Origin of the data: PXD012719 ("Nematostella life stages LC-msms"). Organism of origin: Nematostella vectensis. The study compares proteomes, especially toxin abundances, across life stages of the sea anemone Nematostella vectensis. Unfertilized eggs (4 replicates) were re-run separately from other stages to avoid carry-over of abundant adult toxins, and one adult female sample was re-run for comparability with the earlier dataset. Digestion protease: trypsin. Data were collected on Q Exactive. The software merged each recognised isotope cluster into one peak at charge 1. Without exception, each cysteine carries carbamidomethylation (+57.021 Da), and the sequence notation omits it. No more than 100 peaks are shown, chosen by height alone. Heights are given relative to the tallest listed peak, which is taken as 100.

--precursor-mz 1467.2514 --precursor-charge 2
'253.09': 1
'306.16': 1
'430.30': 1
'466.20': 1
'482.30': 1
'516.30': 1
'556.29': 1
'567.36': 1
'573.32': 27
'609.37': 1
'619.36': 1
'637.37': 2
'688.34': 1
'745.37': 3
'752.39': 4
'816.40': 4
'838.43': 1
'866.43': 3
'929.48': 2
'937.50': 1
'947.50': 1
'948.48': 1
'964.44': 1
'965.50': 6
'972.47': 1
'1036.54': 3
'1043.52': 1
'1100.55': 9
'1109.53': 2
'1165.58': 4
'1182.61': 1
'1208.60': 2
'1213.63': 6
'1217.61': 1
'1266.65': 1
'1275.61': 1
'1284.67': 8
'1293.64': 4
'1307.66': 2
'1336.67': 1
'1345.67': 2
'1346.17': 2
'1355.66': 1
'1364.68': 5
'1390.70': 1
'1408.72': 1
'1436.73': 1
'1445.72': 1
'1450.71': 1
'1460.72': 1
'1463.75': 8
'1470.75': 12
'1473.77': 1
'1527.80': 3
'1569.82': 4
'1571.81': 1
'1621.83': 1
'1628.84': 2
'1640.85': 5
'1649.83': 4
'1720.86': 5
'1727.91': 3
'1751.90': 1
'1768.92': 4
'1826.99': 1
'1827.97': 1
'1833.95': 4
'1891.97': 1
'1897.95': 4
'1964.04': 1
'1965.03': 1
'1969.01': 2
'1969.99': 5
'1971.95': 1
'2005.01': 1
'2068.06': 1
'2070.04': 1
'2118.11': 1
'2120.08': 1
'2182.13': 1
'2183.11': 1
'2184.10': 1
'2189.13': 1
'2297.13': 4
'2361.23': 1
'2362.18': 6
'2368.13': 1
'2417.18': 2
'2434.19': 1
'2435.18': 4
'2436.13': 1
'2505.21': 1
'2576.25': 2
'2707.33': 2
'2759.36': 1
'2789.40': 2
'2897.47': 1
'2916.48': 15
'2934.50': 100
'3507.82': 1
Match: LLSSVHDNVAEQAVWALGNIAGDGPLMR
Confidence: 99%
Formula: C128H205N37O40S; Calculated mass: 2932.4865 Da; Mass error: +0.6 ppm; Share of listed intensity explained: 50%; Cleavages seen: 23 of 27; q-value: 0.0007; Protein: Importin subunit alpha (NEMVEDRAFT_v1g195115, A7T055); Order taken from the database: S3-V5, P25-L26
Labelled peaks: 253.09 internal-HD | 306.16 y(2) | 466.20 internal-VHDN | 482.30 b(5)-H2O | 516.30 y(4) | 556.29 y(5)-NH3 | 573.32 y(5) | 609.37 a(6) | 619.36 b(6)-H2O | 637.37 b(6) | 688.34 y(6) | 745.37 y(7) | 752.39 b(7) | 816.40 y(8) | 866.43 b(8) | 929.48 y(9) | 937.50 a(9) | 947.50 b(9)-H2O | 948.48 b(9)-NH3 | 965.50 b(9) | 1036.54 b(10) | 1043.52 y(10) | 1100.55 y(11) | 1165.58 b(11) | 1208.60 y(23)-H2O++ | 1213.63 y(12) | 1217.61 y(23)++ | 1284.67 y(13) | 1293.64 b(12) | 1345.67 y(26)-NH3++ | 1346.17 y(26)-NH3++ iso1 | 1364.68 b(13) | 1463.75 b(14) | 1470.75 y(14) | 1569.82 y(15) | 1621.83 a(15) | 1640.85 y(16) | 1649.83 b(15) | 1720.86 b(16) | 1751.90 y(17)-NH3 | 1768.92 y(17) | 1833.95 b(17) | 1897.95 y(18) | 1969.01 y(19) | 2005.01 b(19) | 2068.06 y(20) | 2118.11 b(20) | 2189.13 b(21) | 2297.13 y(22) | 2417.18 y(23)-NH3 | 2434.19 y(23) | 2707.33 y(26) | 2759.36 b(27)